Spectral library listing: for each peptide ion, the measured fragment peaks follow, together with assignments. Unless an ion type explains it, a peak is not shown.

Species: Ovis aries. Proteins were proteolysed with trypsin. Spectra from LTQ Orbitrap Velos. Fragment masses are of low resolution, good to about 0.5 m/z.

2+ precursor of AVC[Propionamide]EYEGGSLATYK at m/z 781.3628
```text
[345.2,15] (b3)
[411.3,28] (y3)
[482.3,18] (y4)
[595.3,18] (y5)
[637.3,19] (b5)
[696.3,32] (y12(2+))
[739.4,25] (y7)
[796.5,100] (y8)
[797.6,21] (y8 M+1)
[925.7,81] (y9)
[926.7,15] (y9 M+1)
[1088.7,80] (y10)
[1089.6,18] (y10 M+1)
[1151.6,19] (b11)
[1217.7,23] (y11)
```
Certainty: strong